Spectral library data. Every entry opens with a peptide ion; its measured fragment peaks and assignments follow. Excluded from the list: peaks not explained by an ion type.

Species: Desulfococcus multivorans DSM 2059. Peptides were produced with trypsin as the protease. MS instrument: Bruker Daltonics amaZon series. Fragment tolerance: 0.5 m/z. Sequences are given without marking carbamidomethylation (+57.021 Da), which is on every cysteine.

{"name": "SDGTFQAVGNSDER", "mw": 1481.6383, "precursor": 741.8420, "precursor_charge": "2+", "mz_values": [304.08, 506.26, 620.30, 636.30, 640.77, 660.22, 677.31, 689.27, 707.32, 732.84, 776.33, 788.34, 806.37, 847.42, 863.42, 975.43, 1122.60, 1179.55, 1180.50], "intensity_values": [159, 93, 99, 86, 180, 48, 999, 77, 120, 604, 108, 349, 444, 381, 70, 74, 52, 111, 62], "ann": ["y2", "y4", "y5", "b6", "y12²⁺", "y6-NH3", "y6", "b7-H2O", "b7", "precursor-H2O²⁺", "y7", "b8-H2O", "b8", "y8", "b9", "y9", "y10", "b12", "b12 13C"]}
Confidence: very strong, 99%